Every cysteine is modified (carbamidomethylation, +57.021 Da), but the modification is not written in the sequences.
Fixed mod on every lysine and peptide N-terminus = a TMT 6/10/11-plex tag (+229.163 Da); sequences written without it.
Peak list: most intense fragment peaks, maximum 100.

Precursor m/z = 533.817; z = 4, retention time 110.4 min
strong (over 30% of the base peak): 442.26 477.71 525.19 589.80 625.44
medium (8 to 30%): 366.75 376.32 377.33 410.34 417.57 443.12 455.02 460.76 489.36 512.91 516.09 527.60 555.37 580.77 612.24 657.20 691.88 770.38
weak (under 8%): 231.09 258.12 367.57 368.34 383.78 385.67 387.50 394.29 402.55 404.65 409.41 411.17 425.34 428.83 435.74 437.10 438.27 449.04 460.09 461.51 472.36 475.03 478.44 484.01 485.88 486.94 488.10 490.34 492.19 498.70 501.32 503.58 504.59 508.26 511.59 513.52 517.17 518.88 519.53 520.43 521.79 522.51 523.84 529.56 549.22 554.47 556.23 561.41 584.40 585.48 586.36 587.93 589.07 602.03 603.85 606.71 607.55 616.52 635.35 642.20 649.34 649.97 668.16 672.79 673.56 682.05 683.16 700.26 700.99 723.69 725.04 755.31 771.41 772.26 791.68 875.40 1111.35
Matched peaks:
- 366.75: y4^2+
- 376.32: y1
- 410.34: y5^2+
- 417.57: y9^3+
- 442.26: b6^2+
- 455.02: y10^3+
- 460.76: y6^2+
- 477.71: b7^2+
- 525.19: y7^2+
- 580.77: y8-18^2+
- 584.40: b4
- 585.48: b4 iso1
- 589.80: y8^2+
- 625.44: y9^2+
- 657.20: b10^2+
- 691.88: b11-18^2+
- 770.38: b5
- 771.41: b5 iso1
Best candidate: ILGAWLAEETSSLRK (prob. 0.99)
Mods: only the fixed ones
Calculated monoisotopic mass: 2131.2407 Da
Matched intensity: 58%
Bonds covered: 9 of 14
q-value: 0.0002
Protein: Neurochondrin (Ncdn, Q9Z0E0)
Position in protein: 398-412
Measured neutral mass: 2131.239 Da
Order not fixed by the main ion series: I1-A4, S12-R14

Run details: The sample was taken from Mus musculus. Proteins were cut into peptides with trypsin. Ion dissociation was performed by CID. Expect fragment mass errors of up to 0.5 m/z.